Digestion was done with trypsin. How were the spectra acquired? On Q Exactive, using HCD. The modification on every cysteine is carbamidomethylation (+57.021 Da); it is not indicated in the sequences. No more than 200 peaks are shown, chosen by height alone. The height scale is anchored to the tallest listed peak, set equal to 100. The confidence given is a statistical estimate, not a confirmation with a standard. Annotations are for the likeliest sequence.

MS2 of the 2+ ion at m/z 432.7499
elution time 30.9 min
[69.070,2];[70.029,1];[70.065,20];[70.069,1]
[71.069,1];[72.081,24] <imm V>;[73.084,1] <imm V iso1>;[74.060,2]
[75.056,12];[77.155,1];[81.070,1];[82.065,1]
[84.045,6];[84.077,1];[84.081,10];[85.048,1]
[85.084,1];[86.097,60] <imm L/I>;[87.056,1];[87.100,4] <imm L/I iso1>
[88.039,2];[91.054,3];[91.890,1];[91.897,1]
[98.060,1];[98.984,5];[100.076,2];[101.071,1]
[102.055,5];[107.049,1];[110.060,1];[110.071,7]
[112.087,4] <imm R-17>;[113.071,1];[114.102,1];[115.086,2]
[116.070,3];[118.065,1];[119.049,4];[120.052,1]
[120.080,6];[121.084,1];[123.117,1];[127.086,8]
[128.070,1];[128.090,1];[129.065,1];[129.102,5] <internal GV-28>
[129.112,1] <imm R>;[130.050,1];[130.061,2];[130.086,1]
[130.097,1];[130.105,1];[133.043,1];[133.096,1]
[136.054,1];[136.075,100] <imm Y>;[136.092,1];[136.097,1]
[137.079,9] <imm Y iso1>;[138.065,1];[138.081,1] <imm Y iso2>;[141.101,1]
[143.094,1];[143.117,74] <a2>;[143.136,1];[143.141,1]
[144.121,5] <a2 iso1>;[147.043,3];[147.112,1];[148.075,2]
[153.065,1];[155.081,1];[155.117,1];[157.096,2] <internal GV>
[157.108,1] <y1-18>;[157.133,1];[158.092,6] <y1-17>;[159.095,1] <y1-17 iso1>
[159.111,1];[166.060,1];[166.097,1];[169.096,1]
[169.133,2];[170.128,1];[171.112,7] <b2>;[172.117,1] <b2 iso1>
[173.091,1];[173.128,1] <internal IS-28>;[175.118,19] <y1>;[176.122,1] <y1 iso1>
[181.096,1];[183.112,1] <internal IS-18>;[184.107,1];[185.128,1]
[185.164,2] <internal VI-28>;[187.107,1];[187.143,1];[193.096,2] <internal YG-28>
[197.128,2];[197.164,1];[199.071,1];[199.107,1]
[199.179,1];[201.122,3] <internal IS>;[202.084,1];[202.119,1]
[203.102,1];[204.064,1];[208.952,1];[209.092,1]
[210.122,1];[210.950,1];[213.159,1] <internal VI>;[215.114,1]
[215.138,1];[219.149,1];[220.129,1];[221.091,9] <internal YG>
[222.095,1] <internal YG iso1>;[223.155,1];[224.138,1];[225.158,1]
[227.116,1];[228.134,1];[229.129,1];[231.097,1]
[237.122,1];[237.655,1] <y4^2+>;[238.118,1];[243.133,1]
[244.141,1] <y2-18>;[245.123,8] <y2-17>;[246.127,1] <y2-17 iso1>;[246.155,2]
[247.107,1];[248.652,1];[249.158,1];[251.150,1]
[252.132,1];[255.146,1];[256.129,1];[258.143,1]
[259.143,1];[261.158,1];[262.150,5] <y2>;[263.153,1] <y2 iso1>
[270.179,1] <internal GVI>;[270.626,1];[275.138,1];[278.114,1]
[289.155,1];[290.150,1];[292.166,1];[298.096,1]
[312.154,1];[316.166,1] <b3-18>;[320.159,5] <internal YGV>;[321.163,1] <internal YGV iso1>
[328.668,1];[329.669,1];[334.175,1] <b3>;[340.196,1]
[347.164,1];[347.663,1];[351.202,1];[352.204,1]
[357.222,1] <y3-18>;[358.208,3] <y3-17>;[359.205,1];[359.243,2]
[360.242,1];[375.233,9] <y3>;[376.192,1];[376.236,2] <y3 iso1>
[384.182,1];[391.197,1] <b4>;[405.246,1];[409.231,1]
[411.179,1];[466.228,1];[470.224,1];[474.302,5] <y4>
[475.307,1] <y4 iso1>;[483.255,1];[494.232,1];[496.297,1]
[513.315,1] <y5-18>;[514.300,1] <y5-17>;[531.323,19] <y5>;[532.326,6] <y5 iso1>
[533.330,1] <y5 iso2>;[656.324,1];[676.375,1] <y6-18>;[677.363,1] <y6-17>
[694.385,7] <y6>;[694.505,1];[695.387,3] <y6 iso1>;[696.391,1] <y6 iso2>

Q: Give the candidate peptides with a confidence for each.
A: GIYGVISR
Estimated probability: 99%
Not ruled out: none found

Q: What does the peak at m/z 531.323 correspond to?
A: The peak at m/z 531.323 is the ion y5, which here means the last 5 residues (GVISR), charge 1+.

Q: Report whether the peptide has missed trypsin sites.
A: No.

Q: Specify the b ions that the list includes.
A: b2, b3 and b4.